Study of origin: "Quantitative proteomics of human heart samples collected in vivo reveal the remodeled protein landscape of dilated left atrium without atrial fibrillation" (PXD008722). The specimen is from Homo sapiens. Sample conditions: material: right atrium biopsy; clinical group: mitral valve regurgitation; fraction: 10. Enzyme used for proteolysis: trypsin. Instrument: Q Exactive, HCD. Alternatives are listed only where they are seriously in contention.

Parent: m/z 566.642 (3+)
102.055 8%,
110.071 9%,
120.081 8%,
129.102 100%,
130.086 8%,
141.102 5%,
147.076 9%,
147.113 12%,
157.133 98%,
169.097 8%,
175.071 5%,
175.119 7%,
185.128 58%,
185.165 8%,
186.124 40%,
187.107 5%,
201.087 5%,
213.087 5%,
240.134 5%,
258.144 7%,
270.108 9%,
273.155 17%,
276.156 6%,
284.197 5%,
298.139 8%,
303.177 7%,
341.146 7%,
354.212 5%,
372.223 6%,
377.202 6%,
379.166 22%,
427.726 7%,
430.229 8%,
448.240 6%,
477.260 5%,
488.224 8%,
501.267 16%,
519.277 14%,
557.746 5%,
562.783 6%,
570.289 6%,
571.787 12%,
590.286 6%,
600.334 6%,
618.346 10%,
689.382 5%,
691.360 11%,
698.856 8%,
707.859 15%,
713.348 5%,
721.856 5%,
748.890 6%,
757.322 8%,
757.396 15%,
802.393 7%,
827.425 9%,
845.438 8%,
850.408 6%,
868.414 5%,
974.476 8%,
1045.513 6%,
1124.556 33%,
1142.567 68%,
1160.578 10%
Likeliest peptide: ALVSGKPAES(-h2o)SAVAATEK
Reliability: 45%
Close rivals: ALVSGKPAESS(-h2o)AVAATEK [40%]
Protein: NADH dehydrogenase [ubiquinone] 1 alpha subcomplex subunit 7 (NDUFA7, O95182)
Position in protein: 75-92
Peaks accounted for for the leading candidate: y1 = 147.113, y2 = 276.156, y3 = 377.202, y4 = 448.240, y5 = 519.277, y6 = 618.346, y7 = 689.382, y9 = 845.438, y10 = 974.476, y11 = 1045.513, y12 = 1142.567, y12(2+) = 571.787, y15(2+) = 707.859, y16(2+) = 757.396, b2 = 185.128, b3 = 284.197, y1-H2O = 129.102, y1-NH3 = 130.086, y2-H2O = 258.144, y4-H2O = 430.229, y5-H2O = 501.267, y6-H2O = 600.334, y9-H2O = 827.425, y12-H2O = 1124.556, y12-H2O(2+) = 562.783, y15-H2O(2+) = 698.856, a2 = 157.133, internal-PA-CO = 141.102, internal-PA = 169.097, internal-GK = 186.124, internal-VS = 187.107, internal-AE = 201.087, internal-AES(-h2o) = 270.108, internal-SGK = 273.155, internal-PAE = 298.139, internal-GKPA = 354.212, internal-VSGK = 372.223, Imm-E = 102.055